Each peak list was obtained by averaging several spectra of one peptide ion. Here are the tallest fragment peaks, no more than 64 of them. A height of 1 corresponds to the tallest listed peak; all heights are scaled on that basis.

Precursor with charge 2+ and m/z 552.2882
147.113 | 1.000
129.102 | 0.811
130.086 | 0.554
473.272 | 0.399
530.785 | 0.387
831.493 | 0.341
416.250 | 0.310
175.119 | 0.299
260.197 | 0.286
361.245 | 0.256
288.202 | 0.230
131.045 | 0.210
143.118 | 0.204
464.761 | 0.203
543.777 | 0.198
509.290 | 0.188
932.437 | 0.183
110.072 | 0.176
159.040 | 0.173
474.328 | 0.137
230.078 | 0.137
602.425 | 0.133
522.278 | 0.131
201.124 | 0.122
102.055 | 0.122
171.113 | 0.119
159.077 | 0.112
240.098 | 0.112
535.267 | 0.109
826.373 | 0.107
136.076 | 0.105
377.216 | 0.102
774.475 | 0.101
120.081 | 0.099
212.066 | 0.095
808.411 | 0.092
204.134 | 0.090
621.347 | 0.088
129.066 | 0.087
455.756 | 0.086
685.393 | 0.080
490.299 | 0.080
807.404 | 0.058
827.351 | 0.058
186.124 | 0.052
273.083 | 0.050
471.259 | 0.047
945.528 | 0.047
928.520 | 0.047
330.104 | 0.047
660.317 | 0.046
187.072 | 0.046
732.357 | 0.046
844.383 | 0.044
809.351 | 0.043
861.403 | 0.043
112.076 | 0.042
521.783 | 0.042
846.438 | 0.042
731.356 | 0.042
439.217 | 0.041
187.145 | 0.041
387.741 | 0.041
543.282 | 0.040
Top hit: [+43.0058]-DNGGDKLTIK (99%)
Mods: carbamylation on the N-terminus
Elemental formula: C45H78N14O18
Theoretical neutral mass: 1102.5619 Da
Backbone bonds with an ion: 8 of 9
Species: Escherichia coli
Labelled peaks: 129.102 [y(1)-H2O] | 130.086 [y(1)-NH3] | 131.045 [a(1)] | 147.113 [y(1)] | 159.040 [b(1)] | 230.078 [int(GGD)] | 260.197 [y(2)] | 273.083 [b(2)] | 330.104 [b(3)] | 361.245 [y(3)] | 387.741 [y(7)²⁺] | 416.250 [y(8)²⁺] | 464.761 [y(9)-NH3²⁺] | 473.272 [y(9)²⁺] | 474.328 [y(4)] | 543.282 [prec-H2O²⁺] | 543.777 [prec-NH3²⁺] | 602.425 [y(5)] | 774.475 [y(7)] | 826.373 [b(8)-H2O] | 827.351 [b(8)-NH3] | 831.493 [y(8)] | 844.383 [b(8)] | 945.528 [y(9)]

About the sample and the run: The sample is from Escherichia coli. Fragmented using HCD.